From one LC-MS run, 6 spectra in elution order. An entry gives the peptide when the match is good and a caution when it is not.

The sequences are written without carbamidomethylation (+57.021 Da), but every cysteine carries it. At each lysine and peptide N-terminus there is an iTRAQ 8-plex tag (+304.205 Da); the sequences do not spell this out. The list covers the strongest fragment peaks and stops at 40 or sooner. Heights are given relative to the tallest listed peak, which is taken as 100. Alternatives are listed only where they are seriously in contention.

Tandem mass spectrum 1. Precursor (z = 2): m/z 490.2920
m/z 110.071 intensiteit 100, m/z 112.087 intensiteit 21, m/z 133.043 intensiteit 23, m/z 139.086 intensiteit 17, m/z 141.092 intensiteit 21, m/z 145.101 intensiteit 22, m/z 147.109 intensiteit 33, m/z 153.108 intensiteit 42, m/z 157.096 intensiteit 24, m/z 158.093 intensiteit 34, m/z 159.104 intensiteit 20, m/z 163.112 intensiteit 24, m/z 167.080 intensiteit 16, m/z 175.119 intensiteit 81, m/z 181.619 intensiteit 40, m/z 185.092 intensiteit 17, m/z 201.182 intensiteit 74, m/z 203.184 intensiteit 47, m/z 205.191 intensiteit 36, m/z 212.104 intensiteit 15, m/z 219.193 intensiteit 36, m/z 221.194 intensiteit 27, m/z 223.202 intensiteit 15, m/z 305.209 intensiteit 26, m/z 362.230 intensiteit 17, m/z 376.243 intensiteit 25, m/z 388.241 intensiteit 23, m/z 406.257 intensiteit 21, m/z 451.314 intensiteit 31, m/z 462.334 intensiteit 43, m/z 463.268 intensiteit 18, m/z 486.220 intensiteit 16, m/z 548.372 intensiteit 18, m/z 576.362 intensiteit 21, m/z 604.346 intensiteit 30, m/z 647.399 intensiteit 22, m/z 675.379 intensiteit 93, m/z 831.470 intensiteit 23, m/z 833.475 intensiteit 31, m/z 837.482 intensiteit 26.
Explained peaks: 175.119 -> y1, 604.346 -> y6, 376.243 -> b1, 576.362 -> b3, 647.399 -> b4, 158.093 -> y1-NH3, 548.372 -> a3, 112.087 -> R-NH3 immonium, 305.209 -> intact tag
Match: ASLAASR (confidence 55%)
Observed mass: 978.569 Da

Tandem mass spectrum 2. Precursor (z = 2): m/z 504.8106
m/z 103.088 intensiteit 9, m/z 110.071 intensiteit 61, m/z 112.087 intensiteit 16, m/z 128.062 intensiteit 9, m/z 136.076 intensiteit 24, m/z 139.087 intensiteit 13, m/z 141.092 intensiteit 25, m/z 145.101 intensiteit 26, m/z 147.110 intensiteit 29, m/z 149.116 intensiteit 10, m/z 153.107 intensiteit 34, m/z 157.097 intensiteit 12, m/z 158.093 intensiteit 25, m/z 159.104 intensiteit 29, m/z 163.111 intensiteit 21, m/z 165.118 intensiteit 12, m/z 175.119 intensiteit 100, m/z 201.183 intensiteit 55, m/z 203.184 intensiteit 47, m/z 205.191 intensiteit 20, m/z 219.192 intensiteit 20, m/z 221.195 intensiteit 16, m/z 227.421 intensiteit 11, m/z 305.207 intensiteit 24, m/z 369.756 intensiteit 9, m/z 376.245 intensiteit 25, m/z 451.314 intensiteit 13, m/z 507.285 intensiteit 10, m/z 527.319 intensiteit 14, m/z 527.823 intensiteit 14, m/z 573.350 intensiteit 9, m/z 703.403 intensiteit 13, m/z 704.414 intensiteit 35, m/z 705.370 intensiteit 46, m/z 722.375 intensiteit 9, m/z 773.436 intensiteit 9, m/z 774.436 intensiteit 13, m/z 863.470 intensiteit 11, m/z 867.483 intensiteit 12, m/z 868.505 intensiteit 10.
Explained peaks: nothing assigned
Match: no confident match
Observed mass: 1007.607 Da

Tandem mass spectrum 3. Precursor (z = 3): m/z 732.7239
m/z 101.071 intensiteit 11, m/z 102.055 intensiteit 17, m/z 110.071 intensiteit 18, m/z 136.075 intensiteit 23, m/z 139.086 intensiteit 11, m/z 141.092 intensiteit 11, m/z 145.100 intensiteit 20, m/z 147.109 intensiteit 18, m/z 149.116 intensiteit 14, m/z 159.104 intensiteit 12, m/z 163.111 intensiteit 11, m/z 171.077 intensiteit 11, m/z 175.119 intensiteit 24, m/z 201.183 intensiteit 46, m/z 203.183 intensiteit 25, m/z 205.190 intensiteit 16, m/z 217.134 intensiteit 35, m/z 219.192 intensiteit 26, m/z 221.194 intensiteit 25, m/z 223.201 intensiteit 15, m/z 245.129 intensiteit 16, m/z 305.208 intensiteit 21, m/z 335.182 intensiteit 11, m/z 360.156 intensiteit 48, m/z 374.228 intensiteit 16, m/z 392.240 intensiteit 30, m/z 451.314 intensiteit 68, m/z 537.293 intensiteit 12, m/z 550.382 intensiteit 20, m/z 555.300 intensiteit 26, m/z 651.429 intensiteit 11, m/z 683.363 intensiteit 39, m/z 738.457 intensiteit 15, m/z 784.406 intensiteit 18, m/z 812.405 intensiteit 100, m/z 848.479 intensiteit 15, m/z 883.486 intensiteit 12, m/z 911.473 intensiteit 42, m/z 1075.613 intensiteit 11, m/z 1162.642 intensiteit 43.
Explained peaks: 451.314 -> y1, 550.382 -> y2, 651.429 -> y3, 738.457 -> y4, 392.240 -> b1, 555.300 -> b2, 683.363 -> b3, 812.405 -> b4, 911.473 -> b5, 537.293 -> b2-H2O, 784.406 -> a4, 101.071 -> Q immonium, 102.055 -> E immonium, 136.075 -> Y immonium, 305.208 -> intact tag
Match: SYQEVPFDSTSTVK (confidence 99%)
Theoretical neutral mass: 2195.1571 Da
Precursor error: -3.3 ppm
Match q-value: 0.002
Observed mass: 2195.150 Da

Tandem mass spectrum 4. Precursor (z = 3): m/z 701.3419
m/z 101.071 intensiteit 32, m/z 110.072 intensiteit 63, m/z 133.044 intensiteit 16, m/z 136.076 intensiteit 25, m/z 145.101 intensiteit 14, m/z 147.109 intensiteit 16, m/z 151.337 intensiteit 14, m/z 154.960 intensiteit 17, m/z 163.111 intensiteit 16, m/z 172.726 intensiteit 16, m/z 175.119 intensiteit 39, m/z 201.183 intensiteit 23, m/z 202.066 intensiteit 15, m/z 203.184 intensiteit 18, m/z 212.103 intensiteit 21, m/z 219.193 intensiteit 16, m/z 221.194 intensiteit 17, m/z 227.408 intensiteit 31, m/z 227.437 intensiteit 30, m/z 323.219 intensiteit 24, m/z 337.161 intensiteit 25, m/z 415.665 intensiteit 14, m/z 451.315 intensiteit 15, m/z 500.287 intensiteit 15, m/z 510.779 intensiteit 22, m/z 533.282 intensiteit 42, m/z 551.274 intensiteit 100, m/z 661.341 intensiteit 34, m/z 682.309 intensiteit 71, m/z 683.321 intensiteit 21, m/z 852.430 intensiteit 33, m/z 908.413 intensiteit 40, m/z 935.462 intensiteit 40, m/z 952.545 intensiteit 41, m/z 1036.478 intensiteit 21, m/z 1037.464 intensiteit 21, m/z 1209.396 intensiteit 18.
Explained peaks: 175.119 -> y1, 533.282 -> y4, 661.341 -> y6, 908.413 -> y8, 1036.478 -> y9, 551.274 -> b2, 682.309 -> b3, 852.430 -> b5, 935.462 -> b6-H2O, 212.103 -> int(PN), 101.071 -> Q immonium, 133.044 -> C(cam) immonium
Match: MDMLGTLQSCGAPNFR (confidence 95%)
Theoretical neutral mass: 2101.0062 Da
Precursor error: -1.1 ppm
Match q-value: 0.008
Observed mass: 2101.004 Da

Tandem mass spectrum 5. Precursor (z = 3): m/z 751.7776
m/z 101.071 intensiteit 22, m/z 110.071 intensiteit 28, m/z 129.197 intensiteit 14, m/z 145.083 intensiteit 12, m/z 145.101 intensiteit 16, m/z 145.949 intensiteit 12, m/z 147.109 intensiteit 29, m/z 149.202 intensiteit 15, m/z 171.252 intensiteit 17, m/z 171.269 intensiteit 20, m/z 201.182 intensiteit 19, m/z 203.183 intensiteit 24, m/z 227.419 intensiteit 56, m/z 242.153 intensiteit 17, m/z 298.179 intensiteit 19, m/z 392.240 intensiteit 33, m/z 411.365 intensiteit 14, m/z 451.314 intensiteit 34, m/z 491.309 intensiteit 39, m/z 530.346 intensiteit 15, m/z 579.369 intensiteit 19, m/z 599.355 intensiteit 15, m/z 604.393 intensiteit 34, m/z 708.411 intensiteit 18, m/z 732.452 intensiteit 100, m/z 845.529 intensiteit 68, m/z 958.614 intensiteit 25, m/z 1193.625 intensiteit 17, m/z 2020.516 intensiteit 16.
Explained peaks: 451.314 -> y1, 579.369 -> y2, 708.411 -> y3, 392.240 -> b1, 491.309 -> b2, 604.393 -> b3, 732.452 -> b4, 845.529 -> b5, 958.614 -> b6, 101.071 -> Q immonium
Match: SVLQLITQSSALEQK (confidence 99%)
Theoretical neutral mass: 2252.3201 Da
Precursor error: -4.1 ppm
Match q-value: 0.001
Observed mass: 2252.311 Da

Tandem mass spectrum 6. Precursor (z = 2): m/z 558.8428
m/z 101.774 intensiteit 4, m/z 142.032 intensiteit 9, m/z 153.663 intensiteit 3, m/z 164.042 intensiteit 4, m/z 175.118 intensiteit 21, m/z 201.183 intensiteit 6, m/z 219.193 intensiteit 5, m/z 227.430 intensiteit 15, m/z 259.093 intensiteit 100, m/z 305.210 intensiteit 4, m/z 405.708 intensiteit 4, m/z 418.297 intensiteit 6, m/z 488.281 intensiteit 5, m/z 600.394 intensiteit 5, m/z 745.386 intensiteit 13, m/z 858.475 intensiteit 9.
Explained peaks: nothing assigned
Match: unknown
Observed mass: 1115.671 Da

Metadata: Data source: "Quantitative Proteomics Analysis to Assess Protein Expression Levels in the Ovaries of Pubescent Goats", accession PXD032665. Origin (species): Capra hircus. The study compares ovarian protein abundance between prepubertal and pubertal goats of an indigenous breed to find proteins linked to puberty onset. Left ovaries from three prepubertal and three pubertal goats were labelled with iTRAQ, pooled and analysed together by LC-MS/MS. Recorded for this sample: strain: Anhui white goat; material: ovary; itraq mix: prepubertal and pubertal ovaries. Protease: trypsin. The instrument was Q Exactive HF.